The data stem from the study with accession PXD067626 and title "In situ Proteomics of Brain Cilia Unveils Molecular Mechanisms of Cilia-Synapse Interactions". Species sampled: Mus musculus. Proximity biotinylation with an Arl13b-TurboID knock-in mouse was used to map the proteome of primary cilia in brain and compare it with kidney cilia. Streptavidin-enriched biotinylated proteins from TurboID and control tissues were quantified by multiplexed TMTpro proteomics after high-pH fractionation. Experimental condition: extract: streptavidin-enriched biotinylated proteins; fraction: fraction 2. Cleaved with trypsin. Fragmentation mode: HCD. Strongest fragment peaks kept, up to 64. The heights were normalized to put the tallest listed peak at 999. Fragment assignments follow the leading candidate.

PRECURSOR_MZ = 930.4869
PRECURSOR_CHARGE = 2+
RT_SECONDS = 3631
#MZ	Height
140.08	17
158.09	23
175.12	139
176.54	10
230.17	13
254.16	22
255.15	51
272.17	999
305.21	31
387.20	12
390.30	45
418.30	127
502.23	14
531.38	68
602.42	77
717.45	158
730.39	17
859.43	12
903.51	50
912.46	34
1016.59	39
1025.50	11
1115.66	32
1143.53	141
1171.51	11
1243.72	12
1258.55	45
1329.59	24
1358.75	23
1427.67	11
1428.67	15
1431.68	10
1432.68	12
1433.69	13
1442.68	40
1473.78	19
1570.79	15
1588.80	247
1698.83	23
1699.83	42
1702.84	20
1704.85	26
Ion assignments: 158.09 (y1-NH3), 175.12 (y1), 254.16 (y2-H2O), 255.15 (y2-NH3), 272.17 (y2), 305.21 (whole tag), 387.20 (y3), 390.30 (a1), 418.30 (b1), 502.23 (y4), 531.38 (b2), 602.42 (b3), 717.45 (b4), 903.51 (b6), 1016.59 (b7), 1115.66 (b8), 1143.53 (y10), 1243.72 (b9), 1258.55 (y11), 1329.59 (y12), 1358.75 (b10), 1442.68 (y13), 1473.78 (b11), 1570.79 (b12-H2O), 1588.80 (b12)
Peptide candidates: {"(tmtpro)-ILAN(deam)GEIVQDDDPR": "99%"}
Mods: a TMTpro tag on the N-terminus and deamidation on N4 | Monoisotopic mass: 1858.9597 Da | Error: -0.2 ppm